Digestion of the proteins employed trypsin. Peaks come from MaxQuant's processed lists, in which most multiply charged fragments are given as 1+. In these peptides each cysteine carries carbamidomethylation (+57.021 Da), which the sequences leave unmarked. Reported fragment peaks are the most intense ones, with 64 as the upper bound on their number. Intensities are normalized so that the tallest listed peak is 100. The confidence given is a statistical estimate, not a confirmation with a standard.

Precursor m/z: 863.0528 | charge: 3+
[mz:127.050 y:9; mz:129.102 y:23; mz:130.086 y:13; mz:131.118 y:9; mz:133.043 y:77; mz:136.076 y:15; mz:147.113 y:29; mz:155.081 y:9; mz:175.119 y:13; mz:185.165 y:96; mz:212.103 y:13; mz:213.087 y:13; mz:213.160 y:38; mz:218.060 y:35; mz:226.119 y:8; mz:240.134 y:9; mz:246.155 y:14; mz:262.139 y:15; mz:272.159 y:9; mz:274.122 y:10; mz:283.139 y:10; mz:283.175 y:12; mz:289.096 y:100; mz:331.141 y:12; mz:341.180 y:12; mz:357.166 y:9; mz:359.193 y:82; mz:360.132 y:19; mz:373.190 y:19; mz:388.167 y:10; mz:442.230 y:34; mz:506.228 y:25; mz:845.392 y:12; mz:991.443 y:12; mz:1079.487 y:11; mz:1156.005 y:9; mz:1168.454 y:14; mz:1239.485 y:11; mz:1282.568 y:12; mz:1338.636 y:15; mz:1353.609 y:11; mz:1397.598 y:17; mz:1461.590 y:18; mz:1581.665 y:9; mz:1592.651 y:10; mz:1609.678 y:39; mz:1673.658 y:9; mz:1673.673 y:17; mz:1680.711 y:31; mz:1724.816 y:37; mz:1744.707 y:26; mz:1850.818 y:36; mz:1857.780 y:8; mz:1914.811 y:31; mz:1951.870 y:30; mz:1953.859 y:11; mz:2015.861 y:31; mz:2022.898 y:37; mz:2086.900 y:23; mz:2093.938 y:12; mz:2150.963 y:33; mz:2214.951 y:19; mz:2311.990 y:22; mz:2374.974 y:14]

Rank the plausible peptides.
VLCGAATGIAPDDREYYNDM(+15.99)PDK
Est. probability: 0.99

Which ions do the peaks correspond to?
y(1)	147.113
y(2)	262.139
y(3)	359.193
y(4)	506.228
y(11)	1461.590
y(13)	1673.673
y(14)	1744.707
y(15)	1857.780
y(16)	1914.811
y(17)	2015.861
y(18)	2086.900
y(20)	2214.951
y(21)	2374.974
b(2)	213.160
b(3)	373.190
b(16)++	845.392
y(1)-H2O	129.102
y(1)-NH3	130.086
y(3)-H2O	341.180
y(4)-CH4SO	442.230
y(10)-CH4SO	1282.568
y(11)-CH4SO	1397.598
y(13)-CH4SO	1609.678
y(14)-CH4SO	1680.711
y(16)-CH4SO	1850.818
y(17)-CH4SO	1951.870
y(18)-CH4SO	2022.898
y(19)-CH4SO	2093.938
y(20)-CH4SO	2150.963
a(2)	185.165
internal-TGI	272.159
internal-CGA	289.096
internal-LCG	331.141
internal-CGAA	360.132
Imm-C(cam)	133.043
Imm-Y	136.076

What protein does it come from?
SHC-transforming protein 1 (LOC118273746, A0A9R0DYA2, Spodoptera frugiperda), residues 196 to 218; number of other genes with the same peptide: 1.

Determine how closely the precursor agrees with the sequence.
Error in ppm: 0.0 (calculated m/z 863.0528).